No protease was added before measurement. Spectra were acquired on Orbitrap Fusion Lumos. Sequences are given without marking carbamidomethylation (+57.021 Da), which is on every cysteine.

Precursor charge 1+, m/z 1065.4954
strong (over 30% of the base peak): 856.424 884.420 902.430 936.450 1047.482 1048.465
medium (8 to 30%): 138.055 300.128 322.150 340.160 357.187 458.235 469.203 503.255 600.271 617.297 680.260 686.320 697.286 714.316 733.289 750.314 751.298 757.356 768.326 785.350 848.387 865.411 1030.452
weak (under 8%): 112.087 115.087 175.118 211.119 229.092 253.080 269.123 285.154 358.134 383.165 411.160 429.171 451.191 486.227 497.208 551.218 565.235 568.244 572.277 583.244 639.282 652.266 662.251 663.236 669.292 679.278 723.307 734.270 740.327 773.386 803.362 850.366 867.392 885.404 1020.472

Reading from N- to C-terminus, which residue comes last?
Tyrosine [Y].

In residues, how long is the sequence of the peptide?
It has 9 residues.

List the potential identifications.
EARENNAVY - 99%

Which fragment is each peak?
immonium R-NH3 = 112.087 | int NN = 229.092 | int NAV = 285.154 | int NNA = 300.128 | b(3) = 357.187 | int ENN = 358.134 | int ENNA = 429.171 | a(4) = 458.235 | b(4)-NH3 = 469.203 | b(4) = 486.227 | a(5) = 572.277 | b(5)-NH3 = 583.244 | b(5) = 600.271 | a(6) = 686.320 | b(6)-NH3 = 697.286 | b(6) = 714.316 | a(7) = 757.356 | b(7)-NH3 = 768.326 | b(7) = 785.350 | y(7)-NH3 = 848.387 | a(8) = 856.424 | y(7) = 865.411 | b(8)-NH3 = 867.392 | b(8) = 884.420 | y(8) = 936.450 | p-H2O = 1047.482 | p-NH3 = 1048.465

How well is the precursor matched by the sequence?
From the calculated m/z, 1065.4960, an error of -0.5 ppm follows.

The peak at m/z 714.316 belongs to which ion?
The signal at m/z 714.316 corresponds to b(6), namely the first 6 residues (EARENN), charge 1+.

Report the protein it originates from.
Adapter SH3BGRL (SH3BGRL, O75368, Homo sapiens), residues 84 to 92.